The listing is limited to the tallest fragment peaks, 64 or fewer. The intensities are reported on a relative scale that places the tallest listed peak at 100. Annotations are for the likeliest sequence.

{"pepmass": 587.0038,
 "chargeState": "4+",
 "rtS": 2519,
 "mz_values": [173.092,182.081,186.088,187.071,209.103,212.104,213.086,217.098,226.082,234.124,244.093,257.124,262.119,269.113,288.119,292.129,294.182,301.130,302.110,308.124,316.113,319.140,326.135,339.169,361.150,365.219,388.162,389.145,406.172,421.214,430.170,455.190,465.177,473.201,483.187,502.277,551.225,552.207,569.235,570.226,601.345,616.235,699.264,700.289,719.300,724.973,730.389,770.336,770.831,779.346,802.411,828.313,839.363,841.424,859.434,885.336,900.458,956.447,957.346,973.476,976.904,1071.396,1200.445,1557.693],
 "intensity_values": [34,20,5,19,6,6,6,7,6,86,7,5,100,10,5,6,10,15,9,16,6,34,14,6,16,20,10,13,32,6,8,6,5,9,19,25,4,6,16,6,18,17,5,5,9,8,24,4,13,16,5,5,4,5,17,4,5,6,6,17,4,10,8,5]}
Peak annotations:
mz,ion
173.092,b2
212.104,b3-H2O
288.119,internal-TGE
294.182,y2
316.113,internal-GEE
365.219,y3
421.214,y7-H2O²⁺
430.170,internal-EYH
502.277,y4
601.345,y5
724.973,y18³⁺
730.389,y6
770.336,y13-H2O²⁺
770.831,y13-NH3²⁺
779.346,y13²⁺
839.363,y14-NH3²⁺
841.424,y7-H2O
859.434,y7
956.447,y8-NH3
973.476,y8
1557.693,y13
Leading candidate: ATGEEYHPDENENEEVHAFK [highly likely, 90%]
Mods: none | Chemical formula: C100H141N27O39 | Monoisotopic mass: 2343.9880 Da | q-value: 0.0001 | From protein: Ribosomal protein L5 (GL50803_0017395, E2RU47) | Location: 132-151 | Organism: Giardia intestinalis | Order not shown by the fragments: A1-T2, G3-H7, P8-E12, F19-K20

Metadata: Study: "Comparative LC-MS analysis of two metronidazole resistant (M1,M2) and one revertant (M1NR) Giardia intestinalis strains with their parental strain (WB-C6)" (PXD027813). The biological source of the sample is Giardia lamblia ATCC 50803. Conditions of this sample: material: trophozoite cells; medium: TYI-S-33; strain: WB-C6; genotype: parental, metronidazole sensitive. Proteins were subjected to digestion with trypsin. Spectra from Q Exactive Plus, fragmentation method HCD.